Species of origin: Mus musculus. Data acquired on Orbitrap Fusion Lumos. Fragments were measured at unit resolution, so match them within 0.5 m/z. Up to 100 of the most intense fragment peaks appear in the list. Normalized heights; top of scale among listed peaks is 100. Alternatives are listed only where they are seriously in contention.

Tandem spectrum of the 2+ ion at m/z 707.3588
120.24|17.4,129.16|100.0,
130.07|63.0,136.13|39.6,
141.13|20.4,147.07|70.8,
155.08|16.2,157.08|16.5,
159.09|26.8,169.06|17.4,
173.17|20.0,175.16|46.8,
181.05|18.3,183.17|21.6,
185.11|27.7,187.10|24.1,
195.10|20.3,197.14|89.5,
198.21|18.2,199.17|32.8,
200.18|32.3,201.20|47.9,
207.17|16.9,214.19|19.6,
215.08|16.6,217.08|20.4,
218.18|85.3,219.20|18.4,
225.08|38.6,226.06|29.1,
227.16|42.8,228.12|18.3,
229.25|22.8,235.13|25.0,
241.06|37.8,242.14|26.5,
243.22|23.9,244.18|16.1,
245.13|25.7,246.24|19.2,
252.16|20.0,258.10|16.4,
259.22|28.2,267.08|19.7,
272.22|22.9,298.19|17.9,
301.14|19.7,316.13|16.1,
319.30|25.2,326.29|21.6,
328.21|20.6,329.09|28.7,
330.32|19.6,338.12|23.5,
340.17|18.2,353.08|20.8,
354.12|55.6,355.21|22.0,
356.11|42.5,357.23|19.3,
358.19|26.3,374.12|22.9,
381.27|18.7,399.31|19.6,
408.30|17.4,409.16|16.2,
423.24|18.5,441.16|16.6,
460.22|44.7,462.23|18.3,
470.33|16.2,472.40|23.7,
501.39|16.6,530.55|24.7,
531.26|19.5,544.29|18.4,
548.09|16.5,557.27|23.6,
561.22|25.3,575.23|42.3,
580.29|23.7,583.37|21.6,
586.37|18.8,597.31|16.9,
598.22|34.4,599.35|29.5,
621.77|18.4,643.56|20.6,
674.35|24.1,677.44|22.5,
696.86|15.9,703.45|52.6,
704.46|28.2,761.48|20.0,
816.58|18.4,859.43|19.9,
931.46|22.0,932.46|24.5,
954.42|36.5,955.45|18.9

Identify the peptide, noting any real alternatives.
[-17.0265]-QLEEDIKDLEAK [0.99]

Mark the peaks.
147.07 is y1, 218.18 is y2, 460.22 is y4, 575.23 is y5, 703.45 is y6, 816.58 is y7, 931.46 is y8, 225.08 is b2, 354.12 is b3, 598.22 is b5, 954.42 is b8, 129.16 is y1-H2O, 557.27 is y5-H2O, 207.17 is b2-H2O, 197.14 is a2, 704.46 is y6 isotope, 955.45 is b8 isotope

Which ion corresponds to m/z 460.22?
At m/z 460.22: y4, corresponding to the last 4 residues (LEAK), charge 1+.

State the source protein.
Phosphatidylinositol-3,5-bisphosphate 3-phosphatase MTMR6 (Mtmr6, Q8VE11), residues 525 to 536.

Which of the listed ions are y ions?
y1, y2, y4, y5, y6, y7 and y8.

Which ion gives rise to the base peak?
m/z 129.16 is y1-H2O: the last residue (K), charge 1+ after loss of water.